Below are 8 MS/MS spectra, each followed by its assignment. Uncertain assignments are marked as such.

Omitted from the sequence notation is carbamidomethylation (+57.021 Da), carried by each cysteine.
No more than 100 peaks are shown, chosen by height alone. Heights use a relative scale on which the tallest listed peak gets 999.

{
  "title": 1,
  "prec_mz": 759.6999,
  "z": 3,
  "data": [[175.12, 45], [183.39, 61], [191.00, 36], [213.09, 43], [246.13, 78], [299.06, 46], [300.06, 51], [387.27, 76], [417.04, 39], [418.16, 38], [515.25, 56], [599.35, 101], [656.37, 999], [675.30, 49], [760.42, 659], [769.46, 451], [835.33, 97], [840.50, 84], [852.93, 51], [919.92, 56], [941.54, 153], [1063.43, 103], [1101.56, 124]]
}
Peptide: no peptide assigned

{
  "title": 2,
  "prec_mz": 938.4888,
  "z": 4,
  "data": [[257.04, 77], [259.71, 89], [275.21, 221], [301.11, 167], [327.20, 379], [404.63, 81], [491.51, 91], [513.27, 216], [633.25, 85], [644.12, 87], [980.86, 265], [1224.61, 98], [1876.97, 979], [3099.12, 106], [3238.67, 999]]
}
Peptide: VLNADPSDPMNSRAAGATPVTGLEQTLKVEIGAGDKK - 60%
Ions assigned:
3238.67,y32
327.20,b3
275.21,y2
513.27,b5
301.11,int. NAD

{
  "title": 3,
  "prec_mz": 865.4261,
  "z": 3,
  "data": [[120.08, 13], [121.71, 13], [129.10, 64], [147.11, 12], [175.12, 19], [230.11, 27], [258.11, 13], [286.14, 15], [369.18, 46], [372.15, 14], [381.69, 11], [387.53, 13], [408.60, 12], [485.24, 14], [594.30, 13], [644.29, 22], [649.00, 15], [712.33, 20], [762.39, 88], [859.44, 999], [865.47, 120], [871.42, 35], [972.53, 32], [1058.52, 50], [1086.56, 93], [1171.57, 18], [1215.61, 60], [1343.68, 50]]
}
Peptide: MPEETNRVLTDHISNYLFASTR - 60%
Ions assigned:
1058.52,y9
712.33,b12++
175.12,y1
1171.57,b10
120.08,Imm-F

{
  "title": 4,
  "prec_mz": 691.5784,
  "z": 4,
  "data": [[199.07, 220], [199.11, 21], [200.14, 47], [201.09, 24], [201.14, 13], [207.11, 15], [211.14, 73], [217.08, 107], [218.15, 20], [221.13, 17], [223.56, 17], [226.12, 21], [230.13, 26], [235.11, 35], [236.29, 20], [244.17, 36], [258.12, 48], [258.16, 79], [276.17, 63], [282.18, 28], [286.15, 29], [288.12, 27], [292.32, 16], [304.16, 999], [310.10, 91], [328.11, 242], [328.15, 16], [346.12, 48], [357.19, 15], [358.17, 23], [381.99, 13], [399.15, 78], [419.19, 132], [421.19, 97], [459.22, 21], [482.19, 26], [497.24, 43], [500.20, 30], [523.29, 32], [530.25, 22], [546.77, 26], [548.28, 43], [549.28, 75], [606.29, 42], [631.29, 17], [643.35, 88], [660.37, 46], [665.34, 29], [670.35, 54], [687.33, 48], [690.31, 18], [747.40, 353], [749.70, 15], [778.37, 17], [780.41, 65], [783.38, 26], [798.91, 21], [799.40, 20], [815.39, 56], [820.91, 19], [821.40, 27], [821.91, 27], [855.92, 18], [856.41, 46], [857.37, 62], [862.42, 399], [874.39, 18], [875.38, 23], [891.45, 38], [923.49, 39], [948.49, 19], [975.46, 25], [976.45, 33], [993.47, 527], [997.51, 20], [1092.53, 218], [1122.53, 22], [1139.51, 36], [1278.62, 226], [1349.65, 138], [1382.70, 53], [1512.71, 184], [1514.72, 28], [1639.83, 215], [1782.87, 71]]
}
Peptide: unidentified

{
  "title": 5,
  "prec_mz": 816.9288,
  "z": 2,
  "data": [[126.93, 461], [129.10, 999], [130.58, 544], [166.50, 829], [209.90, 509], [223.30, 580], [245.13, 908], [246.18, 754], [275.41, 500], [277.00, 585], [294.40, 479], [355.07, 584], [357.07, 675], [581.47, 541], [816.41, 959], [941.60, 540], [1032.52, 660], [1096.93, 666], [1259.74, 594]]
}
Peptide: IMVEKDEGELKDVK - 60%
Ions assigned:
129.10,y1-H2O
245.13,b2
246.18,y2
1032.52,y9

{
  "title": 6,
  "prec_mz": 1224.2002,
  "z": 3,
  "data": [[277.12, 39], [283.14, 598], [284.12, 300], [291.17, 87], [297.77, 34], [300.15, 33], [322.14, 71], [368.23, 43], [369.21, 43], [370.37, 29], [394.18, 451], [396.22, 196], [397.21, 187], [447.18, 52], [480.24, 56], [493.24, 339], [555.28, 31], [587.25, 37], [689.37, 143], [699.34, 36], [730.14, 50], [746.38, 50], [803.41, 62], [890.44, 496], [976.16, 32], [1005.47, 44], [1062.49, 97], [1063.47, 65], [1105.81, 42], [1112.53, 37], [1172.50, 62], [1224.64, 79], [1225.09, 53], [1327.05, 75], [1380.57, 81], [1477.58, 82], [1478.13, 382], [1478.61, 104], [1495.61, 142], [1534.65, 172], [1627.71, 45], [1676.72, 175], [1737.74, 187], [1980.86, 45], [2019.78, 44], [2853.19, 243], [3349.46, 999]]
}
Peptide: unidentified

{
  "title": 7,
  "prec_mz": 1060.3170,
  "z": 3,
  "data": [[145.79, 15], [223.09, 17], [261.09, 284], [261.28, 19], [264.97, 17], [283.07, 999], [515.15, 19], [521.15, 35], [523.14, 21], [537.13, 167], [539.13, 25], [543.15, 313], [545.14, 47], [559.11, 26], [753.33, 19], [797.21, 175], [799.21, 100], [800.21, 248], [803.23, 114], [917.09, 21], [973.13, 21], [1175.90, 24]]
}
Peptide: none found

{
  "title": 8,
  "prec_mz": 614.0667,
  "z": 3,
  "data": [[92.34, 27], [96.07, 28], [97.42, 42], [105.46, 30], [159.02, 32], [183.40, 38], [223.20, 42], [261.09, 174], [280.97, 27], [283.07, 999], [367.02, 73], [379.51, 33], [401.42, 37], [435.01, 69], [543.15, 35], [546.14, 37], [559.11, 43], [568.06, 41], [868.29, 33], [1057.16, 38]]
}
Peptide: not identified

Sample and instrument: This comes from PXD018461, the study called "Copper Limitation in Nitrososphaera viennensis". The sample analysed here came from Nitrososphaera viennensis EN76. The protease used was trypsin. The spectra were recorded on Q Exactive Plus. Processing: isotope clusters collapsed and converted to charge 1; other peaks left as measured.